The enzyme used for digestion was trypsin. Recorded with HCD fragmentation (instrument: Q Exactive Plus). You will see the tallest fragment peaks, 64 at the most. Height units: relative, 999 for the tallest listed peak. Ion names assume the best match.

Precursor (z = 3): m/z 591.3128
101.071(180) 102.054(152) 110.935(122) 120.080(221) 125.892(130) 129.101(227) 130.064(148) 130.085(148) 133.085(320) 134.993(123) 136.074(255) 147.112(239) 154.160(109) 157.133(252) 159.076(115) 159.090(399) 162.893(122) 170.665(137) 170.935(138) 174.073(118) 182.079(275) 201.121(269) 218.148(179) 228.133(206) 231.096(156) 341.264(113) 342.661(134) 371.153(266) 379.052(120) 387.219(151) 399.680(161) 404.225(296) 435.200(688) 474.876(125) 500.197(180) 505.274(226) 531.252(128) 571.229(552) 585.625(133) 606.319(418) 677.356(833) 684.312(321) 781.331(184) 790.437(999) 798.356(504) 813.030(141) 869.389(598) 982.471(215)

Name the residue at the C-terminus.
Lysine, i.e. K.

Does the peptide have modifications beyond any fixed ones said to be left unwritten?
Negative.

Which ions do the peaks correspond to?
147.112 y1 +K; 218.148 y2 +A; 404.225 y3 +W; 505.274 y4 +T; 606.319 y5 +T; 677.356 y6 +A; 790.437 y7 +L; 371.153 b4; 500.197 b5 +E; 571.229 b6 +A; 684.312 b7 +L; 798.356 b8 +N; 869.389 b9 +A; 982.471 b10 +L; 129.101 y1-18; 130.085 y1-17; 201.121 y2-17; 781.331 b8-17; 228.133 a3; 585.625 precursor-17^3; 159.076 internal-AS; 387.219 internal-LATT; 102.054 imm. E; 159.090 imm. W

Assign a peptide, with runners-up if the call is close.
PASDEALNALLATTWAK (confidence 0.99)

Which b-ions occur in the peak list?
b4, b5, b6, b7, b8, b9 and b10.